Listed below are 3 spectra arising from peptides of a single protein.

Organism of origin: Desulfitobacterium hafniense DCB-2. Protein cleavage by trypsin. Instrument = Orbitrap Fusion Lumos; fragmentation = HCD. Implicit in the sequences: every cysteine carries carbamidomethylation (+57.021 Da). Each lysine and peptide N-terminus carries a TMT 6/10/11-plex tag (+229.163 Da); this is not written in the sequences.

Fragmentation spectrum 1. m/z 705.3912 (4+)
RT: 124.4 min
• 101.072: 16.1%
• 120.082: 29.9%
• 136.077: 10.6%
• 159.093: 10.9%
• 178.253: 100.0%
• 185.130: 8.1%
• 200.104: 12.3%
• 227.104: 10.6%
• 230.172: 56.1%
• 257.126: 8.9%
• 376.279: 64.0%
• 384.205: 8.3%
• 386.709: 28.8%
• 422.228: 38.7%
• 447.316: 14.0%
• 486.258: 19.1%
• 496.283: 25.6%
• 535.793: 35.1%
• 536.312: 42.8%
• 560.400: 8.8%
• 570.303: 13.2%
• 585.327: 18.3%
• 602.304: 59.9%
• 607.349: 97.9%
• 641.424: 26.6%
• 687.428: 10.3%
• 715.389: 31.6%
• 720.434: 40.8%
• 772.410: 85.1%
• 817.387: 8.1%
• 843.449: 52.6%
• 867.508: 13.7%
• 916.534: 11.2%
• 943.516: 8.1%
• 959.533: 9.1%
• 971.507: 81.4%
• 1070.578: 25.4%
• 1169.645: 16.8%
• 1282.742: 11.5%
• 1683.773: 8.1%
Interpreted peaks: y1 +K (376.28), y2 +C (536.31), y3 +A (607.35), y4 +L (720.43), y5 +F (867.51), b4 (602.30), b5 +L (715.39), b6 +G (772.41), b7 +A (843.45), b8 +Q (971.51), b9 +V (1070.58), b10 +V (1169.65), b11 +I (1282.74), a8 (943.52), internal LA (185.13), internal AQ (200.10), internal GAQ (257.13), Q immonium (101.07), F immonium (120.08), tag ion (230.17)
Sequence: AEGDLGAQVVILAEGANNFLACK
Match probability: 99%

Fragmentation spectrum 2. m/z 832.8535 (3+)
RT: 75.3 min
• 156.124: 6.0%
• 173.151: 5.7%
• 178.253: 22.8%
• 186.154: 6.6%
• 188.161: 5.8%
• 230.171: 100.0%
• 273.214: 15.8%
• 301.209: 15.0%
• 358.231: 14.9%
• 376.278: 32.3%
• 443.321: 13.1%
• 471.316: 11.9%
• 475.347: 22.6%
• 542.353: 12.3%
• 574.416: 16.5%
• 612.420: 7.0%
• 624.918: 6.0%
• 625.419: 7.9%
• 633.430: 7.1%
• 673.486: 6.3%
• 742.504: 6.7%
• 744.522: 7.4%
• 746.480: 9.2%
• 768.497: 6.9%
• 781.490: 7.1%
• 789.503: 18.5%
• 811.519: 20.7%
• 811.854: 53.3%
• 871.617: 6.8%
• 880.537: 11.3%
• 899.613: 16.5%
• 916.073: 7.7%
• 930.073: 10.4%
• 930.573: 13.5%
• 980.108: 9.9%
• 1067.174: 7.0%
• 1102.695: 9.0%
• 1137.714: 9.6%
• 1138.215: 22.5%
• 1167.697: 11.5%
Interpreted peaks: y1 +K (376.28), y2 +V (475.35), y3 +V (574.42), y4 +V (673.49), y5 +A (744.52), b1 +A (301.21), b2 +G (358.23), b3 +L (471.32), b4 +A (542.35), b5 +K (899.61), b8²⁺ +PLR (633.43), b10²⁺ +PE (746.48), y9-CH4SO (1167.70), b8-NH3²⁺ (624.92), a1 (273.21), a3 (443.32), a5 (871.62), p-CH4SO³⁺ (811.52), tag ion (230.17), b8-NH3²⁺+i (625.42), p-CH4SO³⁺+i (811.85)
Sequence: AGLAKPLRPENM(ox)AVVVK
Match probability: 99%

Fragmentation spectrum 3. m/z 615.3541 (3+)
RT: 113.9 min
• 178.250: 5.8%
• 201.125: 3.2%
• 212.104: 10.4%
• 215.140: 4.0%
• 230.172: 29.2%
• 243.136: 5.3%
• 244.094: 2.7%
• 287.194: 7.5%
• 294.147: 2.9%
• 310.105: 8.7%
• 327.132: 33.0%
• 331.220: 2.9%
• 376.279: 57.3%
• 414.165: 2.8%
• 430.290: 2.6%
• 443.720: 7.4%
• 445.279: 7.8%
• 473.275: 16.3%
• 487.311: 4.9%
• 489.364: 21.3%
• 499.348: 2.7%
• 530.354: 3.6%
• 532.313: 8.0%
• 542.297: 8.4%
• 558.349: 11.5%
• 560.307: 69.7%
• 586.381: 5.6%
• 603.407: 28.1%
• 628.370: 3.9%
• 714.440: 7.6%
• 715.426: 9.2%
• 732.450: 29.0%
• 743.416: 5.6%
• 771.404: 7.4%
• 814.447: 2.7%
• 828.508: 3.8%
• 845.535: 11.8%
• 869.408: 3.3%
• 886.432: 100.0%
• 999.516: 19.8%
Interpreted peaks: y1 +K (376.28), y2 +L (489.36), y3 +N (603.41), y4 +E (732.45), y5 +L (845.54), b1 +G (287.19), b2 +W (473.28), b3 +S (560.31), b5 +PN (771.40), b6 +D (886.43), b7 +L (999.52), y3-NH3 (586.38), y4-H2O (714.44), y4-NH3 (715.43), y5-NH3 (828.51), b3-H2O (542.30), b6-NH3 (869.41), a2 (445.28), a3 (532.31), internal PN (212.10), internal LE-CO (215.14), internal LE (243.14), internal EN (244.09), internal PND (327.13), internal SPND (414.17), tag ion (230.17)
Sequence: GWSPNDLLENLK
Match probability: 99%

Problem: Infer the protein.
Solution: Electron-transferring-flavoprotein dehydrogenase (Dhaf_2774, B8FX79).

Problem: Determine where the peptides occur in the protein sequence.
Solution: AEGDLGAQVVILAEGANNFLACK (147-169), AGLAKPLRPENMAVVVK (170-186), GWSPNDLLENLK (248-259).

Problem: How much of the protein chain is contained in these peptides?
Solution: 52 of 430 residues, which is 12%.